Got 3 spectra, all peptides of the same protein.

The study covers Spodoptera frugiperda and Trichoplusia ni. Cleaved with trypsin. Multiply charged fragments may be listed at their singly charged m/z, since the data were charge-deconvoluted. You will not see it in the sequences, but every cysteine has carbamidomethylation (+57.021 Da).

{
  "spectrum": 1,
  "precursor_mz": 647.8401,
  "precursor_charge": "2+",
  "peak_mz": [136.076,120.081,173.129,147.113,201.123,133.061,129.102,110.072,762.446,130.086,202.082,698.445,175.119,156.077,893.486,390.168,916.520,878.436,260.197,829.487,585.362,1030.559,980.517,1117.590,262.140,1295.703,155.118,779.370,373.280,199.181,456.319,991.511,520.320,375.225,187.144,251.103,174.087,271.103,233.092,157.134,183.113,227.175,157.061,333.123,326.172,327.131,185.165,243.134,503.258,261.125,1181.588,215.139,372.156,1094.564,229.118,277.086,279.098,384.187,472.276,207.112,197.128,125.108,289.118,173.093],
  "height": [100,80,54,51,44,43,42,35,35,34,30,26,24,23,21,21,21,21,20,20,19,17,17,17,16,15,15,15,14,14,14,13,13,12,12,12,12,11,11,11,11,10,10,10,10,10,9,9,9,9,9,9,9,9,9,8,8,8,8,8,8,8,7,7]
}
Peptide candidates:
1) LSNSMIEM(ox)LIK 99%
Identified fragments: [(129.102, "y1-H2O+"), (130.086, "y1-NH3+"), (147.113, "y1+"), (173.129, "a2+"), (183.113, "b2-H2O+"), (201.123, "b2+"), (260.197, "y2+"), (333.123, "internal NSM"), (373.280, "y3+"), (384.187, "b4-H2O+"), (390.168, "internal IEM(ox)"), (456.319, "y4-CH4SO+"), (503.258, "internal IEM(ox)L"), (520.320, "y4+"), (585.362, "y5-CH4SO+"), (698.445, "y6-CH4SO+"), (762.446, "y6+"), (829.487, "y7-CH4SO+"), (893.486, "y7+"), (916.520, "y8-CH4SO+"), (980.517, "y8+"), (1030.559, "y9-CH4SO+"), (1094.564, "y9+"), (1117.590, "y10-CH4SO+"), (1181.588, "y10+")]

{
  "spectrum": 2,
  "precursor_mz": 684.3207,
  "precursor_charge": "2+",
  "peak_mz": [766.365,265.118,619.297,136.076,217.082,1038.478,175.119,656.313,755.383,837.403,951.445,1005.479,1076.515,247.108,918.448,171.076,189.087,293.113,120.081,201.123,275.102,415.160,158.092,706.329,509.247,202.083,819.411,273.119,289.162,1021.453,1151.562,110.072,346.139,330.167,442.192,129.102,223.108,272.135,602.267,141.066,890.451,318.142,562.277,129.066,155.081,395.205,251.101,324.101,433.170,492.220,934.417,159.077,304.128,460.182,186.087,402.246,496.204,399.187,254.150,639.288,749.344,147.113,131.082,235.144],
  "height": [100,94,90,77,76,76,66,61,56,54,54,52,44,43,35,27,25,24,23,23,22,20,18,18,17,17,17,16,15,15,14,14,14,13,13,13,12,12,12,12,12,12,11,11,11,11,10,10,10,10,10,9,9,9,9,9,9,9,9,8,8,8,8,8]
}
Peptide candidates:
1) TDLSNAFGCINR 99%
Identified fragments: [(120.081, "Imm-F"), (158.092, "y1-NH3+"), (175.119, "y1+"), (186.087, "internal NA"), (189.087, "a2+"), (201.123, "internal LS"), (202.083, "internal SN"), (217.082, "b2+"), (272.135, "y2-NH3+"), (273.119, "internal SNA"), (289.162, "y2+"), (330.167, "b3+"), (399.187, "b4-H2O+"), (402.246, "y3+"), (562.277, "y4+"), (619.297, "y5+"), (749.344, "b7+"), (766.365, "y6+"), (837.403, "y7+"), (934.417, "y8-NH3+"), (951.445, "y8+"), (1021.453, "y9-NH3+"), (1038.478, "y9+"), (1151.562, "y10+")]

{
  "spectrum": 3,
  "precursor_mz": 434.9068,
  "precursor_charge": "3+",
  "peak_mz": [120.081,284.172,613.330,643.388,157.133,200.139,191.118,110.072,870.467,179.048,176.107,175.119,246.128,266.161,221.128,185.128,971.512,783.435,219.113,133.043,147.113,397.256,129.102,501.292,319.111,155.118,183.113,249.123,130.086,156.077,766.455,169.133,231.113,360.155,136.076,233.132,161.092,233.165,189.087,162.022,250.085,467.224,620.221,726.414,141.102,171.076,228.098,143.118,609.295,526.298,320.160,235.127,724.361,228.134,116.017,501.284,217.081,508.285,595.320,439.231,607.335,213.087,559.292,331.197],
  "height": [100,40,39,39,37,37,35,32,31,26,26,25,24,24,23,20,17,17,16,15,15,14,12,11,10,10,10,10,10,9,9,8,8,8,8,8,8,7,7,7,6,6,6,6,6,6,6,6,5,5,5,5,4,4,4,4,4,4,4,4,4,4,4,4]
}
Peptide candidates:
1) IAFTSGISEIHK 99%
Identified fragments: [(110.072, "Imm-H"), (120.081, "Imm-F"), (129.102, "y1-H2O+"), (130.086, "y1-NH3+"), (147.113, "y1+"), (157.133, "a2+"), (161.092, "internal TS-CO"), (171.076, "internal TS-H2O"), (185.128, "b2+"), (189.087, "internal TS"), (191.118, "internal AF-CO"), (217.081, "internal SE"), (219.113, "internal AF"), (221.128, "internal FT-CO"), (231.113, "internal FT-H2O"), (249.123, "internal FT"), (266.161, "y2-H2O+"), (284.172, "y2+"), (320.160, "internal AFT"), (397.256, "y3+"), (467.224, "internal SEIH"), (508.285, "y4-H2O+"), (526.298, "y4+"), (559.292, "b6-H2O+"), (595.320, "y11++"), (613.330, "y5+"), (726.414, "y6+"), (783.435, "y7+"), (870.467, "y8+"), (971.512, "y9+")]

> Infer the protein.
Telomerase reverse transcriptase (LOC118270793, A0A9R0D6U6, Spodoptera frugiperda).

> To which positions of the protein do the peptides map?
TDLSNAFGCINR (326-337), IAFTSGISEIHK (510-521), LSNSMIEMLIK (592-602).

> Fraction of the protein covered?
Out of 706 residues, 35; that is 5%.